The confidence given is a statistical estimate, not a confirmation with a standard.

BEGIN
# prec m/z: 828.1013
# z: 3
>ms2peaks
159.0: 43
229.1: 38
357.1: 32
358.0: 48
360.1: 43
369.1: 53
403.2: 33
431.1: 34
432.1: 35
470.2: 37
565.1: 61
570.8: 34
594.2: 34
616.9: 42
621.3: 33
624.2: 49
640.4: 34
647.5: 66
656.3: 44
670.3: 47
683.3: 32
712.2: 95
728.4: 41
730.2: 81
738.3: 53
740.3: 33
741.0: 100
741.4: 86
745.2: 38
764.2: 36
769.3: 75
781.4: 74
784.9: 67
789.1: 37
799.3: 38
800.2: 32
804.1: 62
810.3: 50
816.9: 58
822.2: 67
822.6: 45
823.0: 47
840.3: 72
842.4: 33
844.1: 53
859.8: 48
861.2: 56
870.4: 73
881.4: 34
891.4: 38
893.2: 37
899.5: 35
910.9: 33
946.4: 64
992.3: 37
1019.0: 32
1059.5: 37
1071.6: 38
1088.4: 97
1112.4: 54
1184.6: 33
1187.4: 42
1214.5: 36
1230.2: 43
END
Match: RPDTISEFLPEGHYALEVRPR (confidence 0.99)
Calculated mass: 2481.2765 Da | Mass error: +2.3 ppm | Matched intensity: 20% | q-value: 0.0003 | Protein: Peptidase-like (Tery_1892, Q114C6) | Location: 326-346
Fragment ions: 369.1 b3, 470.2 b4, 656.3 y5, 670.3 b6, 712.2 y12 2+, 740.3 b13 2+, 769.3 y6, 799.3 b7, 840.3 y7, 842.4 y14 2+, 946.4 b8, 1059.5 b9

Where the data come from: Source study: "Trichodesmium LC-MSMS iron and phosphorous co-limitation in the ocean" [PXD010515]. The sample was taken from Trichodesmium erythraeum IMS101. Experimental condition: strain: IMS101. The protein sample was treated with trypsin for digestion. The experiment used Orbitrap Fusion as its mass spectrometer. Low-resolution MS/MS; allow 0.5 m/z on fragment masses.